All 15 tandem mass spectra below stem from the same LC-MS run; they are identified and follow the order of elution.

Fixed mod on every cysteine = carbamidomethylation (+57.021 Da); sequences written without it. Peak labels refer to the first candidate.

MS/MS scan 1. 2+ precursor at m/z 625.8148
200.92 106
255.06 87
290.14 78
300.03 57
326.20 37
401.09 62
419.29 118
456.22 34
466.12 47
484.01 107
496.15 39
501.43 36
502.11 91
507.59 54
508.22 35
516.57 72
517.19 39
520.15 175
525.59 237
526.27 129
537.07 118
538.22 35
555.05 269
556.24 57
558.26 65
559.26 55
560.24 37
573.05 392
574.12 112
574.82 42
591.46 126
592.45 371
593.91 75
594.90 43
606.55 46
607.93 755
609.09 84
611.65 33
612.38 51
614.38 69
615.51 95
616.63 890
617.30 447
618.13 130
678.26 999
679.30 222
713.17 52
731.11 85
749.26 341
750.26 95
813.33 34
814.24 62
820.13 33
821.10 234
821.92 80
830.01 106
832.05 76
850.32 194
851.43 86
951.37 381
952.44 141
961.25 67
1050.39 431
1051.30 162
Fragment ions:
m/z 290.14: y2
m/z 419.29: y3
m/z 520.15: y4
m/z 678.26: y6
m/z 749.26: y7
m/z 850.32: y8
m/z 951.37: y9
m/z 1050.39: y10
m/z 525.59: y10(2+)
m/z 200.92: b2
m/z 300.03: b3
m/z 612.38: b7-18
m/z 502.11: y4-18 or b5
m/z 616.63: parent-18(2+)
m/z 679.30: y6 iso1
m/z 750.26: y7 iso1
m/z 851.43: y8 iso1
m/z 952.44: y9 iso1
m/z 1051.30: y10 iso1
Peptide matches:
  TVVTTAGTTEDR, probability 99%
Modified residues: none; Calculated mass: 1249.6150 Da

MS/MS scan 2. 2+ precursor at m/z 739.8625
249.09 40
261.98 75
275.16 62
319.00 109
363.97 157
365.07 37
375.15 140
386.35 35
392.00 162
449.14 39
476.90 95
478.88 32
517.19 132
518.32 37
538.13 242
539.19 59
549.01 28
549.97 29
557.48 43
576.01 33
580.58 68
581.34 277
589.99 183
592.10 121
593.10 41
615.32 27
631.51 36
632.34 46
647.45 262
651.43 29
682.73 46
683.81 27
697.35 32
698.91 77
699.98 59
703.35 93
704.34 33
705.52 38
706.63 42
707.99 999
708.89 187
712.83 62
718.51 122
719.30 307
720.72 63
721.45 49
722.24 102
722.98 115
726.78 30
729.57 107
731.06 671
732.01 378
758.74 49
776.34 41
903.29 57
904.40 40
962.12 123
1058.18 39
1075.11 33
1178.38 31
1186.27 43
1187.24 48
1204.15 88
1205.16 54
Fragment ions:
m/z 275.16: y2
m/z 517.19: y4
m/z 632.34: y5
m/z 703.35: y6
m/z 903.29: y8
m/z 1178.38: y10
m/z 589.99: y10(2+)
m/z 647.45: y11(2+)
m/z 682.73: y12(2+)
m/z 576.01: b5
m/z 776.34: b7
m/z 962.12: b9
m/z 1075.11: b10
m/z 1204.15: b11
m/z 1058.18: b10-17
m/z 1186.27: b11-18
m/z 1187.24: b11-17
m/z 731.06: parent-18(2+)
m/z 518.32: y4 iso1
m/z 704.34: y6 iso1
m/z 904.40: y8 iso1
m/z 1205.16: b11 iso1
Peptide matches:
  NADQM(+15.99)SLADIEKK, probability 99%
Modified residues: oxidation on M5; Calculated mass: 1477.7083 Da

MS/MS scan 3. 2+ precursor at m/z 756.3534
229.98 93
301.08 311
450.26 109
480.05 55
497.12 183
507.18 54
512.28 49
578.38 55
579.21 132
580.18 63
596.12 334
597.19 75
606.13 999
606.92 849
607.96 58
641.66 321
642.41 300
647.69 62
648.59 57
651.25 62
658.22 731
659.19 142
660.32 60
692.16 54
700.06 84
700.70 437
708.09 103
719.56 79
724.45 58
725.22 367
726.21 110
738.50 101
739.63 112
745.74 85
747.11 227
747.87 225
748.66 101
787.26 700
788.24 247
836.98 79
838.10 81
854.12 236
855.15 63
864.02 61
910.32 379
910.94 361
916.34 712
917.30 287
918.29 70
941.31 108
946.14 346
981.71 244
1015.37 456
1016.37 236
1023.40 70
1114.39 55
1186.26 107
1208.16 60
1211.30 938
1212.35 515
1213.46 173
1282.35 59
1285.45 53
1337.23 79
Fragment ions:
m/z 658.22: y5
m/z 787.26: y6
m/z 916.34: y7
m/z 1015.37: y8
m/z 1114.39: y9
m/z 1211.30: y10
m/z 606.13: y10(2+)
m/z 641.66: y11(2+)
m/z 229.98: b2
m/z 301.08: b3
m/z 497.12: b5
m/z 596.12: b6
m/z 725.22: b7
m/z 480.05: b5-17
m/z 579.21: b6-17
m/z 747.11: parent-18(2+)
m/z 580.18: b6-17 iso1
m/z 597.19: b6 iso1
m/z 659.19: y5 iso1
m/z 726.21: b7 iso1
m/z 788.24: y6 iso1
m/z 917.30: y7 iso1
m/z 1016.37: y8 iso1
m/z 1212.35: y10 iso1
Peptide matches:
  NDAPVVEEPQEER, probability 99%
Modified residues: none; Calculated mass: 1510.6900 Da; Source protein: Small ribosomal subunit protein uS3 (rpsC, B2UEL3)

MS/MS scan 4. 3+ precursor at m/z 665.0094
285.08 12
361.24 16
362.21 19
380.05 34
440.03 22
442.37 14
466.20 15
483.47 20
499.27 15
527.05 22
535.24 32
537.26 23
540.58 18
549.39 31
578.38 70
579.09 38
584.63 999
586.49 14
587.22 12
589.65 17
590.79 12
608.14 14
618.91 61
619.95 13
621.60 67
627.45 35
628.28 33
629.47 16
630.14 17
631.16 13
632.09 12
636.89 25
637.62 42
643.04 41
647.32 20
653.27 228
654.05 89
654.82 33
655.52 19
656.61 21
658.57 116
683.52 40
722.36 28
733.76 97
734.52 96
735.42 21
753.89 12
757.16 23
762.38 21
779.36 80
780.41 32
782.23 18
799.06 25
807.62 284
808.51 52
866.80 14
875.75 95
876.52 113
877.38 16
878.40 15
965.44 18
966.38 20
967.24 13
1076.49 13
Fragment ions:
m/z 537.26: y4
m/z 722.36: y6
m/z 779.36: y7
m/z 618.91: y12(2+)
m/z 683.52: y13(2+)
m/z 733.76: y14(2+)
m/z 807.62: y15(2+)
m/z 875.75: y16(2+)
m/z 584.63: y16(3+)
m/z 380.05: b3
m/z 527.05: b4
m/z 757.16: b6
m/z 762.38: y7-17
m/z 780.41: y7 iso1
Peptide matches:
  LEHFTEGTLSVGNAAYKR, probability 99%
Modified residues: none; Calculated mass: 1992.0065 Da

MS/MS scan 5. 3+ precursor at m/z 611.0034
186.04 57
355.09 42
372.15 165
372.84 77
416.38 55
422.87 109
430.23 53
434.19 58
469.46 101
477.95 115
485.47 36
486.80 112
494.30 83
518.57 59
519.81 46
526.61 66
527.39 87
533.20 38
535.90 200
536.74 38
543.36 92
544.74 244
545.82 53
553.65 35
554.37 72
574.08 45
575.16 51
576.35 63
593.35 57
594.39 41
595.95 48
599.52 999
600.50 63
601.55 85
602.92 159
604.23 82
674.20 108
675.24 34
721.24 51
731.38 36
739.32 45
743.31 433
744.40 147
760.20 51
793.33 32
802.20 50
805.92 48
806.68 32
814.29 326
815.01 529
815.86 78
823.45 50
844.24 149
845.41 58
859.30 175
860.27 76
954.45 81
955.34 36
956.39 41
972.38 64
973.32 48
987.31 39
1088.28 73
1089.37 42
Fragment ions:
m/z 434.19: y4
m/z 533.20: y5
m/z 743.31: y7
m/z 372.15: y7(2+)
m/z 844.24: y8
m/z 422.87: y8(2+)
m/z 972.38: y9
m/z 486.80: y9(2+)
m/z 739.32: y14(2+)
m/z 823.45: y16(2+)
m/z 186.04: b2
m/z 574.08: b6
m/z 760.20: b8
m/z 859.30: b9
m/z 430.23: b9(2+)
m/z 987.31: b10
m/z 494.30: b10(2+)
m/z 1088.28: b11
m/z 544.74: b11(2+)
m/z 593.35: b12(2+)
m/z 954.45: y9-18
m/z 477.95: y9-18(2+)
m/z 527.39: y10-18(2+)
m/z 814.29: y16-18(2+)
m/z 535.90: b11-18(2+) or y10(2+)
m/z 744.40: y7 iso1
m/z 845.41: y8 iso1
m/z 860.27: b9 iso1
m/z 955.34: y9-18 iso1
m/z 973.32: y9 iso1
m/z 1089.37: b11 iso1
Peptide matches:
  GKPAGYDAVQTPIVSVTK, probability 99%
Modified residues: none; Calculated mass: 1829.9887 Da

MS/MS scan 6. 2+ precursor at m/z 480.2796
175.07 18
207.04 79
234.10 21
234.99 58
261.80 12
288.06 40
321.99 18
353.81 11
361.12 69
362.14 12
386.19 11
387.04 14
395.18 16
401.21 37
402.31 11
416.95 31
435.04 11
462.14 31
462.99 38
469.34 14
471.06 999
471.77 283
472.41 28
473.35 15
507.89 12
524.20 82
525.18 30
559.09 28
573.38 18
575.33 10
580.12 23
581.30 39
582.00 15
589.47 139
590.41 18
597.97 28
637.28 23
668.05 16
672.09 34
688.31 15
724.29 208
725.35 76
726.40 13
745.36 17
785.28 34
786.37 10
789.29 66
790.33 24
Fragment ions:
m/z 288.06: y2
m/z 401.21: y3
m/z 789.29: y7
m/z 559.09: b6
m/z 672.09: b7
m/z 785.28: b8
m/z 471.06: parent-18(2+)
m/z 402.31: y3 iso1
m/z 786.37: b8 iso1
m/z 790.33: y7 iso1
Peptide matches:
  GLTDTAIIR, probability 99%
Modified residues: none; Calculated mass: 958.5447 Da

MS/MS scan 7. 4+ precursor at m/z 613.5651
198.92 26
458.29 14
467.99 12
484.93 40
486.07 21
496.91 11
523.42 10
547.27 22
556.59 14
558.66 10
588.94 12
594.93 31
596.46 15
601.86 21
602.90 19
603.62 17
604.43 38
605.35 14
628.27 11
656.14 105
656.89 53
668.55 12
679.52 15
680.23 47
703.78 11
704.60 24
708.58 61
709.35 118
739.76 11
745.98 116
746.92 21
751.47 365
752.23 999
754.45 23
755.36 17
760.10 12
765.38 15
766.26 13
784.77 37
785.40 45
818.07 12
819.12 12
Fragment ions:
m/z 656.14: y18(3+)
m/z 751.47: y21(3+)
m/z 784.77: y22(3+)
m/z 198.92: b2
m/z 656.89: y12-18(2+)
Peptide matches:
  VVESAIANAEHNEGADIDELKVK, probability 90%
Modified residues: none; Calculated mass: 2450.2289 Da; Source protein: Large ribosomal subunit protein uL22 (rplV, B2UEL4)

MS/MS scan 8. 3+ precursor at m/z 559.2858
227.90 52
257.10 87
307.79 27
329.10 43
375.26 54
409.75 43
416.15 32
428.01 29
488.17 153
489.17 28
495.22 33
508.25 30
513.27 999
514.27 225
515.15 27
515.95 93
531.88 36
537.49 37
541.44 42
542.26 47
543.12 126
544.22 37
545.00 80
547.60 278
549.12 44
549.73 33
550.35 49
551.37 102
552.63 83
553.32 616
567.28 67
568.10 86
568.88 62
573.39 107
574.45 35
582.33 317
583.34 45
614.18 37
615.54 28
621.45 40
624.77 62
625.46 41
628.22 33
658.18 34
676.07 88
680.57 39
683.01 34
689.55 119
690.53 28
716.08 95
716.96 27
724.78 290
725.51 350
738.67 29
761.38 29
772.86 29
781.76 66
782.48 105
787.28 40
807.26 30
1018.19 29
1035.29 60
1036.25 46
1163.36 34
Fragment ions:
m/z 329.10: y3
m/z 416.15: y4
m/z 513.27: y5
m/z 257.10: y5(2+)
m/z 614.18: y6
m/z 761.38: y7
m/z 567.28: y10(2+)
m/z 624.77: y11(2+)
m/z 689.55: y12(2+)
m/z 724.78: y13(2+)
m/z 543.12: b5
m/z 787.28: b7
m/z 531.88: b9(2+)
m/z 582.33: b10(2+)
m/z 495.22: y5-18
m/z 716.08: y13-18(2+)
m/z 573.39: b10-18(2+)
m/z 553.32: parent-18(3+)
m/z 514.27: y5 iso1
m/z 544.22: b5 iso1
Peptide matches:
  INAEDPFKFTPSPGR, probability 99%
Modified residues: none; Calculated mass: 1674.8366 Da; Source protein: Biotin carboxylase (accC, A0A2N4TPM4)

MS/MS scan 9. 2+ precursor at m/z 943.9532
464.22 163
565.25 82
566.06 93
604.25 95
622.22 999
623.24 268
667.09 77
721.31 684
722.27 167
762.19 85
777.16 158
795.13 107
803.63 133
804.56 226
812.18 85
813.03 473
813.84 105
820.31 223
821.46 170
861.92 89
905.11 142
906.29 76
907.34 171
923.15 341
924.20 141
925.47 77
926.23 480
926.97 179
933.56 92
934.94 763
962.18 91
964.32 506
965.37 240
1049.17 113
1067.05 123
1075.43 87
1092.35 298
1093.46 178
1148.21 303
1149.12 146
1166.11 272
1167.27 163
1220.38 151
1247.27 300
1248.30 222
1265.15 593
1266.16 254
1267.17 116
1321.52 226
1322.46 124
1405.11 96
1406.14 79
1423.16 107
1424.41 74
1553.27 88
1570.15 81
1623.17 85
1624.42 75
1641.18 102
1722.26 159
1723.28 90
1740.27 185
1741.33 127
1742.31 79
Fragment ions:
m/z 464.22: y4
m/z 565.25: y5
m/z 622.22: y6
m/z 721.31: y7
m/z 820.31: y8
m/z 907.34: y9
m/z 964.32: y10
m/z 1092.35: y11
m/z 1220.38: y12
m/z 1321.52: y13
m/z 762.19: y15(2+)
m/z 813.03: y16(2+)
m/z 566.06: b5
m/z 667.09: b6
m/z 795.13: b7
m/z 923.15: b8
m/z 604.25: y6-18
m/z 1075.43: y11-17
m/z 777.16: b7-18
m/z 905.11: b8-18
m/z 962.18: b9-18
m/z 1049.17: b10-18
m/z 1148.21: b11-18
m/z 1247.27: b12-18
m/z 1624.42: b16-17
m/z 934.94: parent-18(2+)
m/z 623.24: y6 iso1
m/z 722.27: y7 iso1
m/z 924.20: b8 iso1
m/z 965.37: y10 iso1
m/z 1093.46: y11 iso1
m/z 1149.12: b11-18 iso1
Peptide matches:
  MMTSDTQQGSVVGTFAVK, probability 99%
Modified residues: none; Calculated mass: 1885.8914 Da

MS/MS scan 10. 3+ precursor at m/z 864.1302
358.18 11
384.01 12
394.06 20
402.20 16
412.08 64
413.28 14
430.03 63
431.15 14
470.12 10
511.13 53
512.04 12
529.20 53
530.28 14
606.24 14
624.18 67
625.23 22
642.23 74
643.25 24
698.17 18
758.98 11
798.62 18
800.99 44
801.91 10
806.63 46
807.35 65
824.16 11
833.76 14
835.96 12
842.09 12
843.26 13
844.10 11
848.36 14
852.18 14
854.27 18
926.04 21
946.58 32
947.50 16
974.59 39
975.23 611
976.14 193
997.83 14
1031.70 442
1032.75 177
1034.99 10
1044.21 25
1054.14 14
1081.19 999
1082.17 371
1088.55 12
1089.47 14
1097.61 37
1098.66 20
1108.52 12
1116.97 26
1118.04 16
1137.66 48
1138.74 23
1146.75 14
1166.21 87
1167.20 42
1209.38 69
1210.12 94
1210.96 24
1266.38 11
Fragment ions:
m/z 1031.70: y21(2+)
m/z 1081.19: y22(2+)
m/z 1137.66: y23(2+)
m/z 1166.21: y24(2+)
m/z 1210.12: y25(2+)
m/z 430.03: b5
m/z 529.20: b6
m/z 642.23: b7
m/z 926.04: b19(2+)
m/z 1116.97: b23(2+)
m/z 412.08: b5-18
m/z 975.23: y20(2+) or b20(2+)
m/z 431.15: b5 iso1
m/z 530.28: b6 iso1
m/z 643.25: b7 iso1
Peptide matches:
  TASGIVIPDAAAEKPDQGEVLAVGPGK, probability 99%
Modified residues: none; Calculated mass: 2589.3650 Da; Source protein: Co-chaperonin GroES (groS_1, A0A1C0XII8)

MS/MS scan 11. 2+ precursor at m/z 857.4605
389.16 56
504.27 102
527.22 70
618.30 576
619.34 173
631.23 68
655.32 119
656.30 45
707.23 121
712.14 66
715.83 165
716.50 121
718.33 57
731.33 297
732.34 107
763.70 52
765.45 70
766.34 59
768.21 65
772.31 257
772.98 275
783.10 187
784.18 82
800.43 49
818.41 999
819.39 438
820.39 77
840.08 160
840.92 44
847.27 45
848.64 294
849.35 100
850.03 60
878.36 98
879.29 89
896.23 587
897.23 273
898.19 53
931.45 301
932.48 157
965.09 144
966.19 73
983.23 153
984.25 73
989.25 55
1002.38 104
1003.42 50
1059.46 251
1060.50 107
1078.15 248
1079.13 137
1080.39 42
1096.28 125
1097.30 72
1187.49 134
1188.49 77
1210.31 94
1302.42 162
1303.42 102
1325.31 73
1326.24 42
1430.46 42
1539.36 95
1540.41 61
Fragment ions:
m/z 389.16: y3
m/z 504.27: y4
m/z 618.30: y5
m/z 731.33: y6
m/z 818.41: y7
m/z 931.45: y8
m/z 1002.38: y9
m/z 1059.46: y10
m/z 1187.49: y11
m/z 1302.42: y12
m/z 1430.46: y13
m/z 715.83: y13(2+)
m/z 772.31: y14(2+)
m/z 527.22: b5
m/z 655.32: b6
m/z 712.14: b7
m/z 783.10: b8
m/z 896.23: b9
m/z 983.23: b10
m/z 1096.28: b11
m/z 1210.31: b12
m/z 800.43: y7-18
m/z 765.45: b8-18
m/z 878.36: b9-18
m/z 848.64: parent-18(2+)
m/z 619.34: y5 iso1
m/z 656.30: b6 iso1
m/z 732.34: y6 iso1
m/z 784.18: b8 iso1
m/z 819.39: y7 iso1
m/z 897.23: b9 iso1
m/z 932.48: y8 iso1
m/z 984.25: b10 iso1
m/z 1003.42: y9 iso1
m/z 1060.50: y10 iso1
m/z 1097.30: b11 iso1
m/z 1188.49: y11 iso1
m/z 1303.42: y12 iso1
Peptide matches:
  AVIQDQGALSINDTLR, probability 99%
Modified residues: none; Calculated mass: 1712.9057 Da

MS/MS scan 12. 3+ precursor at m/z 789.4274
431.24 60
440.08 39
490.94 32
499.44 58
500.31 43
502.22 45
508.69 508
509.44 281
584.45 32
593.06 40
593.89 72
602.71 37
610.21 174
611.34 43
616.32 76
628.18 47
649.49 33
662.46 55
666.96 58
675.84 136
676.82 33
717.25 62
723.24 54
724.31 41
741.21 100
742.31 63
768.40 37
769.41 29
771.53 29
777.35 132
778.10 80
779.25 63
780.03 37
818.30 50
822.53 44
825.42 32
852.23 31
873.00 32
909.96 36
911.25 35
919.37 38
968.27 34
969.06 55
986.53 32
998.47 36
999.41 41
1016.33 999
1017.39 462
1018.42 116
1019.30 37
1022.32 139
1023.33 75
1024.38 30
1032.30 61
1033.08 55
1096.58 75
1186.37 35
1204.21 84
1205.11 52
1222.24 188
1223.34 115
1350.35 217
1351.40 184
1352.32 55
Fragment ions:
m/z 431.24: y3
m/z 502.22: y4
m/z 616.32: y5
m/z 717.25: y6
m/z 818.30: y7
m/z 919.37: y8
m/z 1016.33: y9
m/z 508.69: y9(2+)
m/z 593.89: y11(2+)
m/z 771.53: y14(2+)
m/z 768.40: b8
m/z 675.84: b14(2+)
m/z 1096.58: b22(2+)
m/z 998.47: y9-18
m/z 999.41: y9-17
m/z 610.21: b13-18(2+)
m/z 1017.39: y9 iso1
Peptide matches:
  SLKPGDAVGIIEGIPTTTNAQQR, probability 99%
Modified residues: none; Calculated mass: 2365.2601 Da

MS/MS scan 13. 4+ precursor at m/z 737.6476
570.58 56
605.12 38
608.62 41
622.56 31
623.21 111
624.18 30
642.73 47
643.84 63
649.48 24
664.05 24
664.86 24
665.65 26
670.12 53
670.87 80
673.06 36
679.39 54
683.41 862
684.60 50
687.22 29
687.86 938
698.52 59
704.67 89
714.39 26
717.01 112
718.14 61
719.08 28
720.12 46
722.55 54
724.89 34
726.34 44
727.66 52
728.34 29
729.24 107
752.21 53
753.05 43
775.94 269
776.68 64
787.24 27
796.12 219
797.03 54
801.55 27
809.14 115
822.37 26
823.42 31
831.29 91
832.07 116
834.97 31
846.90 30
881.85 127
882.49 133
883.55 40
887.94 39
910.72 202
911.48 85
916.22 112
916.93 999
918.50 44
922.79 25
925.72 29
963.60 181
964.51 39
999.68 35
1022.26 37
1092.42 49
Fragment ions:
m/z 717.01: y13(2+)
m/z 796.12: y15(2+)
m/z 831.29: y16(2+)
m/z 881.85: y17(2+)
m/z 704.67: y20(3+)
m/z 775.94: y22(3+)
m/z 809.14: y23(3+)
m/z 916.93: y26(3+)
m/z 963.60: y18(2+) or b19-18(2+)
Peptide matches:
  TVPIIVLTNAYTASASEIVAGALQDHHR, probability 90%
Modified residues: none; Calculated mass: 2946.5563 Da

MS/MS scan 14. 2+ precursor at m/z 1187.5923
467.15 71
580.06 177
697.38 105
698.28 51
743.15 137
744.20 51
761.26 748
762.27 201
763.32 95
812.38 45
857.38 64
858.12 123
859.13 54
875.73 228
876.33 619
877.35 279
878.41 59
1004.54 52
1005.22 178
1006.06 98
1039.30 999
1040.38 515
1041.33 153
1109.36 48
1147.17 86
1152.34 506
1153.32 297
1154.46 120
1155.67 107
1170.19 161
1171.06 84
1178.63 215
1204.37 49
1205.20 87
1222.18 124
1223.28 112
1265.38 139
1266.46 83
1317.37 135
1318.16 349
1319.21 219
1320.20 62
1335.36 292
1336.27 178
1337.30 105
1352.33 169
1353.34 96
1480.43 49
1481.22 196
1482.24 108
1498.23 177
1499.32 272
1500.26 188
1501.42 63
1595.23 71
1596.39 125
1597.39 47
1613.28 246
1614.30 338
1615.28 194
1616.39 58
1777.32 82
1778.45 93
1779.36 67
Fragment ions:
m/z 761.26: y7
m/z 876.33: y8
m/z 1039.30: y9
m/z 1152.34: y10
m/z 1265.38: y11
m/z 1352.33: y12
m/z 1499.32: y13
m/z 1614.30: y14
m/z 1109.36: b9
m/z 1222.18: b10
m/z 1335.36: b11
m/z 467.15: b4-17
m/z 580.06: b5-17
m/z 857.38: b7-18
m/z 858.12: b7-17
m/z 1004.54: b8-18
m/z 1005.22: b8-17
m/z 1204.37: b10-18
m/z 1317.37: b11-18
m/z 1480.43: b12-18
m/z 743.15: b6-17 or y7-18
m/z 1178.63: parent-18(2+)
m/z 762.27: y7 iso1
m/z 877.35: y8 iso1
m/z 1006.06: b8-17 iso1
m/z 1040.38: y9 iso1
m/z 1153.32: y10 iso1
m/z 1223.28: b10 iso1
m/z 1266.46: y11 iso1
m/z 1336.27: b11 iso1
m/z 1353.34: y12 iso1
m/z 1500.26: y13 iso1
m/z 1615.28: y14 iso1
Peptide matches:
  QQNLLYDFSLIYDPM(+15.99)AIASR, probability 90%
Modified residues: oxidation on M15; Calculated mass: 2373.1675 Da

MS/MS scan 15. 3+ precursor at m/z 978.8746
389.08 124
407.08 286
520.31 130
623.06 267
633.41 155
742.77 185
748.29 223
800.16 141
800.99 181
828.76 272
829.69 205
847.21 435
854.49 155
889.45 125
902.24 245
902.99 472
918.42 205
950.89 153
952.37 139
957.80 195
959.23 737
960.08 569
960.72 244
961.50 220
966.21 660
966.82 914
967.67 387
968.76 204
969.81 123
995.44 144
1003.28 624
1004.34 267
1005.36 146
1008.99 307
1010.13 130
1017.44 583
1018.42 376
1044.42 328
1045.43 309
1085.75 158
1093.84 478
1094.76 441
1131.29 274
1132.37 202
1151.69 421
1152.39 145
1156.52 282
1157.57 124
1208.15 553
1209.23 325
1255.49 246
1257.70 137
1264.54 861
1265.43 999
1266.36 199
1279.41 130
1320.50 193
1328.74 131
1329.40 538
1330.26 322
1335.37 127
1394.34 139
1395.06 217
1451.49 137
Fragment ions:
m/z 407.08: y3
m/z 520.31: y4
m/z 748.29: y6
m/z 847.21: y7
m/z 1003.28: y9
m/z 1131.29: y10
m/z 1335.37: y12
m/z 854.49: y16(2+)
m/z 959.23: y18(2+)
m/z 1008.99: y19(2+)
m/z 1156.52: y22(2+)
m/z 623.06: b6
m/z 918.42: b9
m/z 1017.44: b10
m/z 742.77: b15(2+)
m/z 800.16: b16(2+)
m/z 828.76: b17(2+)
m/z 902.99: b18(2+)
m/z 966.82: b19(2+)
m/z 995.44: b20(2+)
m/z 1044.42: b21(2+)
m/z 1093.84: b22(2+)
m/z 1151.69: b23(2+)
m/z 1208.15: b24(2+)
m/z 1264.54: b25(2+)
m/z 1329.40: b26(2+)
m/z 1395.06: b27(2+)
m/z 1255.49: b25-18(2+)
m/z 1004.34: y9 iso1
m/z 1018.42: b10 iso1
m/z 1132.37: y10 iso1
Peptide matches:
  LKANPVPVVVPIGAEDGFQGVVDLLEMK, probability 99%
Modified residues: none; Calculated mass: 2933.5936 Da; Source protein: Elongation factor G (fusA, A0A2N4TKK0)

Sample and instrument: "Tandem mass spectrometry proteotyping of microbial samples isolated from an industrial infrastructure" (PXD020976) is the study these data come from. Protease for the digest: trypsin. Spectra were acquired on LTQ Orbitrap. Fragment tolerance: 0.5 m/z.